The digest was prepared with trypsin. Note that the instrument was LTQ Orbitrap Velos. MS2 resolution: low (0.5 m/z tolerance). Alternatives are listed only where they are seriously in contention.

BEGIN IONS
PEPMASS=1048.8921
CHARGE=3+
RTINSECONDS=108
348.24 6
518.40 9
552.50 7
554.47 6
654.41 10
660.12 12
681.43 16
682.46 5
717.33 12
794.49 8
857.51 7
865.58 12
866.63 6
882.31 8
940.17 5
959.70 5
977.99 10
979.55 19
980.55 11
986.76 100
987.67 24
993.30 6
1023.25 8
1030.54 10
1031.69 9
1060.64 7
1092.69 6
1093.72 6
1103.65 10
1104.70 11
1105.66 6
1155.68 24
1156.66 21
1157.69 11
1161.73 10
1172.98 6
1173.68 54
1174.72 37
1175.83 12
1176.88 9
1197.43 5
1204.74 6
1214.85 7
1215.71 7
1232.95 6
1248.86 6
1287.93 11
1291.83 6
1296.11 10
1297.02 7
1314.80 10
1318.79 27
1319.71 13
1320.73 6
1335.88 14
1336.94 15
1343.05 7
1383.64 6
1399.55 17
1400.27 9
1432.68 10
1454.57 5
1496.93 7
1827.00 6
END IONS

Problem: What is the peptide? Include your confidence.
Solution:
1. IDVLLYQNTIPILSENPEINALYGISNK: near certain, 99%

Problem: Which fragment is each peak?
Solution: y18++ 986.76 | b10 1173.68 | b10 isotope 1174.72 | y12 1318.79 | b10-H2O 1155.68 | y9 979.55 | b25++ 1399.55 | y6 681.43 | y12 isotope 1319.71 | y8 865.58 | b6 717.33 | y12++ 660.12 | y9 isotope 980.55 | y23++ 1296.11 | y13 1432.68 | y25-H2O++ 1400.27 | y5 518.40 | y7 794.49 | b24++ 1343.05 | b13 1496.93 | b9 1060.64 | y22++ 1214.85 | b5 554.47 | y8 isotope 866.63 | y10 1092.69 | y3 348.24 | b16 1827.00 | b22++ 1232.95 | b12 1383.64 | y11-NH3 1204.74 | y6 isotope 682.46 | b8 959.70